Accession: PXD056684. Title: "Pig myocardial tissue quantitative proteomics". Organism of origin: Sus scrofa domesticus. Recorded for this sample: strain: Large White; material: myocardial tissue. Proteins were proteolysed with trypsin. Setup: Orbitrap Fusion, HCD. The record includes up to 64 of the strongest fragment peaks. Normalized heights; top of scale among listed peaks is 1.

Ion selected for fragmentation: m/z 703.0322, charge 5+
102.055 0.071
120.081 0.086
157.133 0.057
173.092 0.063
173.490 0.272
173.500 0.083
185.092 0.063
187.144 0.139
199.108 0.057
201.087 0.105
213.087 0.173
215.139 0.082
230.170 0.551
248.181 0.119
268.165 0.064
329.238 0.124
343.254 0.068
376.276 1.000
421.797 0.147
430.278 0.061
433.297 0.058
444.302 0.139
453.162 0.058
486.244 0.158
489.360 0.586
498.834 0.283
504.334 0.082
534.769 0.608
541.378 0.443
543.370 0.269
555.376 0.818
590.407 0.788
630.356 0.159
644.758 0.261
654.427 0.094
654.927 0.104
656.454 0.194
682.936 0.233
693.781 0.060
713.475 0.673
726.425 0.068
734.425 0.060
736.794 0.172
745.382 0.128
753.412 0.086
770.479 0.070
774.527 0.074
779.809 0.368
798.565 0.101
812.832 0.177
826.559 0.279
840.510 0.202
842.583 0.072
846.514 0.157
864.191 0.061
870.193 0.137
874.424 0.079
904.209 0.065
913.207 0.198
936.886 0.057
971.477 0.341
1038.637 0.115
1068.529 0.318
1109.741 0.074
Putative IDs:
1) [TMT6plex]-VVGK[TMT6plex]PGIPTGPIK[TMT6plex]FEEVTAEAITLK[TMT6plex], 0.99
Elemental formula: C152[13C]16H280N32[15N]4O43
Calculated mass: 3510.1248 Da
Mass error: -0.1 ppm
Bond coverage: 18 of 24
Precursor neutral mass: 3510.125 Da
Order not shown by the fragments: V2-K4, P5-G6, P8-T9, P11-K13
Interpreted peaks: 376.28 is y1, 489.36 is y2, 590.41 is y3, 774.53 is y5, 329.24 is b1, 842.58 is b4, 421.80 is b4(2+), 498.83 is b6(2+), 1109.74 is b7, 555.38 is b7(2+), 654.43 is b9(2+), 682.94 is b10(2+), 644.76 is b13(3+), 693.78 is b14(3+), 736.79 is b15(3+), 779.81 is b16(3+), 812.83 is b17(3+), 846.51 is b18(3+), 870.19 is b19(3+), 913.21 is b20(3+), 936.89 is b21(3+), 173.09 is internal TA, 187.14 is internal IT-CO, 199.11 is internal PT, 201.09 is internal AE, 215.14 is internal IT, 268.17 is internal PGI, 102.06 is E immonium, 120.08 is F immonium, 230.17 is tag ion, 654.93 is b9(2+) iso1
Another precursor seems to contribute: [TMT6plex]-LTVLGLPDPPEDAEVVGR/3 at m/z 702.73, with 430.28 is y4, 444.30 is b2, 543.37 is b3, 630.36 is y6, 656.45 is b4, 713.48 is b5, 745.38 is y7, 826.56 is b6, 874.42 is y8, 971.48 is y9, 1038.64 is b8, 1068.53 is y10